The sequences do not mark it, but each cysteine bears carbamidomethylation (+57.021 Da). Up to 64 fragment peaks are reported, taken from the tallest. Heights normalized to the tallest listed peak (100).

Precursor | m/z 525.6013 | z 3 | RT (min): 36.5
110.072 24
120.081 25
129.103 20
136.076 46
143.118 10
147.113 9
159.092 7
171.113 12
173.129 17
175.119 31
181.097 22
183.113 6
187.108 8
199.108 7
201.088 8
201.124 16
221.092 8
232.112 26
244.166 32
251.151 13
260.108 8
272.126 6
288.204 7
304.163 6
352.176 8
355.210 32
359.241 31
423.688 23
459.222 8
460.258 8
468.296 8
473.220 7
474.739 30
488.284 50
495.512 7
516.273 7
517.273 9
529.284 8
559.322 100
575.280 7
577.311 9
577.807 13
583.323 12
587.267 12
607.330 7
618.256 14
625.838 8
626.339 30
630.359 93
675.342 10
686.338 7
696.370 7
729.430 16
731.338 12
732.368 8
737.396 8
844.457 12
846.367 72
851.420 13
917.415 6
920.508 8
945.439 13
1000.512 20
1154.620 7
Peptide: CVDKDIDVAAEALR
Conf.: 0.99
Modified residues: only the fixed ones | Formula: C65H111N19O24S | Calculated monoisotopic mass: 1573.7770 Da | Backbone bonds with an ion: 10 of 13 | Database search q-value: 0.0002
Fragment annotation:
VA-CO internal 143.118
VA internal 171.113
y1 175.119
AE internal 201.088
a2 232.112
b2 260.108
AAE internal 272.126
y2 288.204
y3 359.241
b7++ 423.688
b8++ 473.220
y4 488.284
y5 559.322
b5 618.256
y6 630.359
y7 729.430
b6 731.338
y8 844.457
b7 846.367
b8 945.439

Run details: Proteolysis was carried out with trypsin. How were the spectra acquired? On Orbitrap Fusion Lumos, using HCD.